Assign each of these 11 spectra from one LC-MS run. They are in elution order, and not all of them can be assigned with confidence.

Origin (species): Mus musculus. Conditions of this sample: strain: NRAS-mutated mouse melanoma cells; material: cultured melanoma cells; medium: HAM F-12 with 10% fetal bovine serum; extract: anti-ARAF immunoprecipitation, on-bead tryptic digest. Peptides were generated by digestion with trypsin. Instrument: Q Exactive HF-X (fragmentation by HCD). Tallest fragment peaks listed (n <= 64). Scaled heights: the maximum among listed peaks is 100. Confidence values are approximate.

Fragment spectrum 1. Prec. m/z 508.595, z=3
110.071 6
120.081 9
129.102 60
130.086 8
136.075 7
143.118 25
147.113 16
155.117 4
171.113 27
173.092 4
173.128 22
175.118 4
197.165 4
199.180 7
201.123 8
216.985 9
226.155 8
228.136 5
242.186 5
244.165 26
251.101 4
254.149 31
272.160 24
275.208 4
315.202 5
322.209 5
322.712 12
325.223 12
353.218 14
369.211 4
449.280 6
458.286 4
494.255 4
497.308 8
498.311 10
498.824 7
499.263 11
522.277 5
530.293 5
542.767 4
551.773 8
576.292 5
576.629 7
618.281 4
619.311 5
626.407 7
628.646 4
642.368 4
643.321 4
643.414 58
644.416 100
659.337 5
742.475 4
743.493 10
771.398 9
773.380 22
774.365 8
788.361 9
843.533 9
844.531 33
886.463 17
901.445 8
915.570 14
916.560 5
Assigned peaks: H immonium 110.071; F immonium 120.081; y1-H2O 129.102; y1-NH3 130.086; y1 147.113; b8^2+ 494.255; b4 522.277; b9-H2O^2+ 542.767; b9^2+ 551.773; b5 659.337
Best match: RDHLHTLNDFQK
Match confidence: high, 90%
Competing matches: nothing close
Formula: C66H102N22O20 | Backbone bonds with an ion: 5 of 11 | Observed mass: 1522.763 Da | Order not shown by the fragments: R1-L4, T6-N8, F10-Q11

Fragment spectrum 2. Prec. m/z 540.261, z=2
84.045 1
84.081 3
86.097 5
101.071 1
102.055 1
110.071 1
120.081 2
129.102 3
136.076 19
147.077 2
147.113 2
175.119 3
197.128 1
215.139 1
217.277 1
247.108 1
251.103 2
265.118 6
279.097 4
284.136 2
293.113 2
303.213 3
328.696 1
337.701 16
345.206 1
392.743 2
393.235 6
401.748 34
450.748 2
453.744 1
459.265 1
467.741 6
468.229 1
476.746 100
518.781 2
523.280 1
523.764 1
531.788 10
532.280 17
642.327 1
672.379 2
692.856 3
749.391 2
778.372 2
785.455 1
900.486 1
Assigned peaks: E-H2O immonium 84.045; K-NH3 immonium 84.081; Q immonium 101.071; a1 102.055; H immonium 110.071; F immonium 120.081; Y immonium 136.076; y1 147.077; a2 265.118; y2 284.136; b2 293.113; b6-H2O 778.372
Best match: EYFEKVHQ
Match confidence: high, 90%
Competing matches: nothing close
Formula: C50H70N12O15 | Backbone bonds with an ion: 3 of 7 | Observed mass: 1078.507 Da | Order not shown by the fragments: E1-Y2, F3-V6

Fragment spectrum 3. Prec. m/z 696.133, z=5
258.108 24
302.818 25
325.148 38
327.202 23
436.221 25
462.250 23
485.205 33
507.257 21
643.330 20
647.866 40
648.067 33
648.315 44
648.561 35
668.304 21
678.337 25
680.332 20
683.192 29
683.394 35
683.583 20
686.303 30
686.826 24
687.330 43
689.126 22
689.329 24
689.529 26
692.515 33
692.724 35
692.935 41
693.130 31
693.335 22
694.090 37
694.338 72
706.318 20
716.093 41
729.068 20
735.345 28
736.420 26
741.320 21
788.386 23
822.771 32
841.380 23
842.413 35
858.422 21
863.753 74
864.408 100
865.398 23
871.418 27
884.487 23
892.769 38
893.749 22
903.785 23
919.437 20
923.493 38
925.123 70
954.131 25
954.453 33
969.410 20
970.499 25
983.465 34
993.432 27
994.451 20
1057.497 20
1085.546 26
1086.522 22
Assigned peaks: b3-NH3 325.148; y4 436.221; y5 507.257; b7-H2O 686.303; parent-NH3^5+ 692.724; y13-H2O^2+ 706.318; y7 735.345; y21^3+ 788.386; y23^3+ 863.753; y24^3+ 892.769; y25^3+ 925.123; y26^3+ 954.131; y9 993.432
Best match: QVNSTSSPSPEHLLAEDRVLDHAEENNAAM[Oxidation]AK
Match confidence: high, 90%
Competing matches: nothing close
Formula: C143H230N44O55S | Backbone bonds with an ion: 9 of 31 | Protein match: Uracil phosphoribosyltransferase homolog (Uprt, B1AVZ0) | Organism: Mus musculus | Observed mass: 3475.629 Da | Order not shown by the fragments: Q1-S6, P10-E11, H12-A23, A29-K32

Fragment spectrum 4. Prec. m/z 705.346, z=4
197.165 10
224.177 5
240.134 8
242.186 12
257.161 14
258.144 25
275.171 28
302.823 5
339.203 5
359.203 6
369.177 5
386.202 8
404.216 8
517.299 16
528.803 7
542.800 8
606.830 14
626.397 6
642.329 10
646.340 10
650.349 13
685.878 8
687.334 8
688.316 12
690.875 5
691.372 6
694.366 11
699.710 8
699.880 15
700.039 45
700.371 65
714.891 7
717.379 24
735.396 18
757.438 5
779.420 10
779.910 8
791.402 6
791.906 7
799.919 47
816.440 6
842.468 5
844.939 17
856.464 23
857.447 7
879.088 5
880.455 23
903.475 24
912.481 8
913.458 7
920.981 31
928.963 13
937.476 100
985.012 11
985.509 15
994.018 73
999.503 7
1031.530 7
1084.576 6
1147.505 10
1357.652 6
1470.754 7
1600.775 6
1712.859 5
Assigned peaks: y5 626.397; y6 757.438
Best match: ALKGQYNFDHPDAFDNDLMHKTLK
Match confidence: low, 60%
Competing matches: nothing close
Observed mass: 2817.355 Da
Probable second peptide in the scan: KLNAMERQLQSVAELEQK, charge 3, m/z 705.71; its peaks: b2 242.186; y2 275.171; y3 404.216; y4 517.299; y5 646.340; y6 717.379; y7 816.440; y8 903.475; y9 1031.530

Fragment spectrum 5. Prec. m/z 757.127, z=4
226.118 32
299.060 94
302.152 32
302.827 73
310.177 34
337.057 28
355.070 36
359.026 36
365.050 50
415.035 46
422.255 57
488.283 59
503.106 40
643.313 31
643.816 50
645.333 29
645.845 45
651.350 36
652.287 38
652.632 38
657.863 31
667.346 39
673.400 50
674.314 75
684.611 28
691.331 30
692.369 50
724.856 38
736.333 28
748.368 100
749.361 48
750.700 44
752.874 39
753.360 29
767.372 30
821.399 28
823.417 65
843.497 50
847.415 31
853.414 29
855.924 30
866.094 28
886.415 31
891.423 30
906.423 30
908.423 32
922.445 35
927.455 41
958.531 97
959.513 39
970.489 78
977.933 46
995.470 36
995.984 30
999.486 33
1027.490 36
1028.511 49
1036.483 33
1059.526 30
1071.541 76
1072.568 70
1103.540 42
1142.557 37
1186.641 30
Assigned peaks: b6^2+ 302.152; y8^2+ 422.255; b18^3+ 652.287; y6 673.400; b13^2+ 691.331; parent-NH3^4+ 752.874; b8 821.399; y8 843.497; b16^2+ 855.924; b9 908.423; y17-NH3^2+ 922.445; y9 958.531; b18^2+ 977.933; y18^2+ 995.470; y19^2+ 1059.526; y11 1186.641
Best match: HGATHVFASKESEITDEDIDGILERGAK
Match confidence: high, 90%
Competing matches: nothing close
Formula: C129H205N37O47 | Backbone bonds with an ion: 11 of 27 | Protein match: SWI/SNF-related matrix-associated actin-dependent regulator of chromatin subfamily A member 5 (Smarca5, Q91ZW3) | Organism: Mus musculus | Observed mass: 3024.479 Da | Order not shown by the fragments: H1-V6, F7-A8, E11-E13, I14-D16, G21-I22, L23-K28

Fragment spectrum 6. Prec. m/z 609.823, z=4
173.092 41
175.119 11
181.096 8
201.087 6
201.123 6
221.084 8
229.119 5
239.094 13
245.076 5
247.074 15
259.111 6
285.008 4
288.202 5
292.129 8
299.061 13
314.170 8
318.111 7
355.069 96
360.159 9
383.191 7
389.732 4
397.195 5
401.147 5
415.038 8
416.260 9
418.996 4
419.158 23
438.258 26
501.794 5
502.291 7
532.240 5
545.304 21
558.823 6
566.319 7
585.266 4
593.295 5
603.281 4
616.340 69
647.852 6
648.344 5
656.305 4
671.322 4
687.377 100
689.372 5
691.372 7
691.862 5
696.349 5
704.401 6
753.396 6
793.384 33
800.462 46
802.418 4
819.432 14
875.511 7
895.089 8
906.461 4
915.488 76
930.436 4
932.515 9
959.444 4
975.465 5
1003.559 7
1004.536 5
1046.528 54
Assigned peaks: b2 292.129; y10^2+ 558.823; y6-NH3 687.377; y6 704.401; y7 819.432; y8-NH3 915.488; y8 932.515; y9 1003.559
Best match: YQLEKEDSVEVLAIDNTSVRK
Match confidence: high, 90%
Competing matches: nothing close
Formula: C105H174N28O38 | Backbone bonds with an ion: 6 of 20 | Protein match: Methylmalonyl-CoA mutase, mitochondrial (Mmut, P16332) | Organism: Mus musculus | Observed mass: 2435.263 Da | Order not shown by the fragments: Y1-Q2, L3-V11, N16-K21

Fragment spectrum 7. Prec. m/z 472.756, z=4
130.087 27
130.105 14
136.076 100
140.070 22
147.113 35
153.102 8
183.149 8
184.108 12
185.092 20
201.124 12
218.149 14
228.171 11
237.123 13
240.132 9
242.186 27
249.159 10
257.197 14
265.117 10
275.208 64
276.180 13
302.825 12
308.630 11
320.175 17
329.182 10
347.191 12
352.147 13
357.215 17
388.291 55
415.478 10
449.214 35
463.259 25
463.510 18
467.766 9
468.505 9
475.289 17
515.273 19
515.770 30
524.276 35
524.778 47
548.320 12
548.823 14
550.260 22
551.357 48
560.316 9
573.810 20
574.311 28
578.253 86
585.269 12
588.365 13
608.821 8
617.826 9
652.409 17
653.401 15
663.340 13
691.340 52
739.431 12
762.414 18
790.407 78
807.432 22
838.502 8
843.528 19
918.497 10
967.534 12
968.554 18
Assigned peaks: y1-NH3 130.087; Y immonium 136.076; y1 147.113; y2-NH3 201.124; y2 218.149; y3-H2O 329.182; y3 347.191; y15^4+ 415.478; y4 475.289; b11-H2O^2+ 585.269; y5 588.365; b14-H2O^2+ 762.414; y8 843.528
Best match: QTPM[Oxidation]YAHSIAALLKEAK
Match confidence: high, 90%
Competing matches: nothing close
Formula: C84H138N22O25S | Backbone bonds with an ion: 7 of 16 | Protein match: HECT domain E3 ubiquitin protein ligase 4 (Hectd4, E9Q2E4) | Organism: Mus musculus | Observed mass: 1886.995 Da | Order not shown by the fragments: Q1-T2, P3-I9, A10-L12

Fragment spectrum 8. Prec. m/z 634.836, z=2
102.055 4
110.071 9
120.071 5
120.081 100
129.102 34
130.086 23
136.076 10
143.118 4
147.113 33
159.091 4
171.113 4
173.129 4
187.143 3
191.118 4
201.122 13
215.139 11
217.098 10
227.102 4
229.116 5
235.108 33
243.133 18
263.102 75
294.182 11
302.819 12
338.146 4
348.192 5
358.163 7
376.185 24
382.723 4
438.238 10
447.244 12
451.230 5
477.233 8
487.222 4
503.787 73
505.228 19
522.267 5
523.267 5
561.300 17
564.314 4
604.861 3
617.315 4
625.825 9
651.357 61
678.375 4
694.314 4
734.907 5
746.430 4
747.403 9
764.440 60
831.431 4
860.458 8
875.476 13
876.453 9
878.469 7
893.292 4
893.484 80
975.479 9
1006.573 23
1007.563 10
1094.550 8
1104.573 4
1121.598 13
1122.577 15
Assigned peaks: E immonium 102.055; F immonium 120.081; y1-H2O 129.102; y1-NH3 130.086; int. IG-CO 143.118; y1 147.113; int. IG 171.113; int. DI-CO 201.122; int. IE-CO 215.139; int. DI 229.116; a2 235.108; int. IE 243.133; b2 263.102; y2 294.182; a3 348.192; int. DIE 358.163; b3 376.185; y7^2+ 382.723; y4 438.238; y8^2+ 447.244; a4 477.233; b4-H2O 487.222; y9^2+ 503.787; b4 505.228; y10^2+ 561.300; parent-H2O^2+ 625.825; y6 651.357; y7-H2O 746.430; y7-NH3 747.403; y7 764.440; b7 831.431; y8-H2O 875.476; y8-NH3 876.453; y8 893.484; b9 975.479; y9 1006.573; y10-NH3 1104.573; y10 1121.598
Best match: FDIEIGRGSFK
Match confidence: low, 50%
Competing matches: FDIELGRGSFK (low, 50%)
Mass alone cannot separate the I and L versions.
Observed mass: 1267.657 Da

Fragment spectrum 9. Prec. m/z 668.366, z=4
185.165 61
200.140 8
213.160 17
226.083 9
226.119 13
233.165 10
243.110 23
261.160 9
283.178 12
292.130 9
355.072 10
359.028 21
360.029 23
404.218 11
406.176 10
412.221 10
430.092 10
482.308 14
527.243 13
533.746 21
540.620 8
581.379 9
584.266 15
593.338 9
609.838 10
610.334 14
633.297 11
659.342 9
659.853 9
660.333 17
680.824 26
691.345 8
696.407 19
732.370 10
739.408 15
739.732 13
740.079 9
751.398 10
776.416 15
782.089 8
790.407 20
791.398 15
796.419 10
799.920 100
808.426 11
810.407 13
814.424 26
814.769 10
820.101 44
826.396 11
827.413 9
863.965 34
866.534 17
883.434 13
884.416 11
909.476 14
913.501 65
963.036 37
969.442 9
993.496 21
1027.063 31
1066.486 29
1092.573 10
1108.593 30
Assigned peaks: a2 185.165; b2 213.160; int. NQ 243.110; int. QY 292.130; y9^2+ 609.838; y18^3+ 739.408; y12^2+ 751.398; y19^3+ 782.089; y13-NH3^2+ 791.398; b14-NH3^2+ 796.419; y13^2+ 799.920; y20^3+ 820.101; y14^2+ 863.965; y15^2+ 913.501; y16^2+ 963.036; y17^2+ 1027.063; y18^2+ 1108.593
Best match: VINQYQVVKPPADRTAYLLYYR
Match confidence: high, 90%
Competing matches: nothing close
Formula: C125H192N32O33 | Backbone bonds with an ion: 10 of 21 | Protein match: Ubiquitin carboxyl-terminal hydrolase 10 (Usp10, P52479) | Organism: Mus musculus | Observed mass: 2669.435 Da | Order not shown by the fragments: V1-I2, P11-D13, R14-R22

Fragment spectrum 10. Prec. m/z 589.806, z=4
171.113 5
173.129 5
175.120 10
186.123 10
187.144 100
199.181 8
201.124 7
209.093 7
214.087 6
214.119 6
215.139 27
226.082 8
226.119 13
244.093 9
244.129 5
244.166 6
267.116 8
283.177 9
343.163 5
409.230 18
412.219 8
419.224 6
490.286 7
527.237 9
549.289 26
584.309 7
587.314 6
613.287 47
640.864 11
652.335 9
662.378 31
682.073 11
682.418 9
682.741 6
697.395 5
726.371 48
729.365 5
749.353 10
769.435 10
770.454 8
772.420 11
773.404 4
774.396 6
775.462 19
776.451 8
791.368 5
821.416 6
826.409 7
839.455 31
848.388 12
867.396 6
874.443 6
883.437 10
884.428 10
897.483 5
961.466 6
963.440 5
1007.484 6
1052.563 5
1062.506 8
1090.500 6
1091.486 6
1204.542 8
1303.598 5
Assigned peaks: int. GI 171.113; y1 175.120; int. NV-CO 186.123; a2 187.144; int. NV 214.119; b2 215.139; int. EN-H2O 226.082; int. EN 244.093; int. DK 244.129; int. ENV 343.163; y3 409.230; y5-CH4SO 549.289; y5 613.287; y6 726.371; y7-CH4SO 775.462; y7 839.455; b8 874.443; y16-H2O^2+ 884.428; y9 1052.563; b10 1062.506
Best match: TIIDKSSEMGIENVILGM[Oxidation]PHR
Match confidence: high, 90%
Competing matches: nothing close
Formula: C100H170N28O33S2 | Backbone bonds with an ion: 9 of 20 | Protein match: 2-oxoglutarate dehydrogenase-like, mitochondrial (Ogdhl, E9Q7L0) | Organism: Mus musculus | Observed mass: 2355.195 Da | Order not shown by the fragments: T1-I2, I3-E8, M9-G10, I11-E12, N13-V14, G17-M18, P19-H20

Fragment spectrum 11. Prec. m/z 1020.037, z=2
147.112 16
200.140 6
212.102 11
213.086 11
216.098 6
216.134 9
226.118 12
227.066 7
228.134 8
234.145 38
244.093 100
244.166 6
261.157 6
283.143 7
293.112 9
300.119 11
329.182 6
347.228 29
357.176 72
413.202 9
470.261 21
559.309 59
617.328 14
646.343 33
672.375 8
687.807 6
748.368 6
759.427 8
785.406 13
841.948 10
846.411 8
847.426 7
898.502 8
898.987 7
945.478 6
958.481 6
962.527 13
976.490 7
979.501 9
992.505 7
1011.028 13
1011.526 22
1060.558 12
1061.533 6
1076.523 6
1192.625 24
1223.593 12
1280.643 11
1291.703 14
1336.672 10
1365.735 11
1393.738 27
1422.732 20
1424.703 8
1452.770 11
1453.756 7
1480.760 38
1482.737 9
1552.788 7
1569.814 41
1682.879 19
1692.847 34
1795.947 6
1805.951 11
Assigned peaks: y1 147.112; int. PD 213.086; a2 216.098; y2-H2O 216.134; b2-NH3 227.066; y2 234.145; b2 244.093; int. SPD 300.119; a3 329.182; y3 347.228; b3 357.176; int. LSPD 413.202; b4 470.261; y5 559.309; b5 617.328; y6 646.343; b6 748.368; y7 759.427; y14^2+ 785.406; y15^2+ 841.948; b7 847.426; y16^2+ 898.502; y17^2+ 962.527; y9 979.501; parent-H2O^2+ 1011.028; parent-NH3^2+ 1011.526; b9 1060.558; y11 1192.625; b11 1280.643; y12 1291.703; a12 1365.735; b12 1393.738; y13 1422.732; a13 1452.770; b13 1480.760; y14-NH3 1552.788; y14 1569.814; y15 1682.879; b15 1692.847; y16 1795.947; b16 1805.951
Best match: DQIIFMVGRGYLSPDLSK
Match confidence: very high, 99%
Competing matches: nothing close
Formula: C92H147N23O27S | Backbone bonds with an ion: 14 of 17 | Observed mass: 2038.059 Da | Order not shown by the fragments: G8-R9, G10-Y11, P14-D15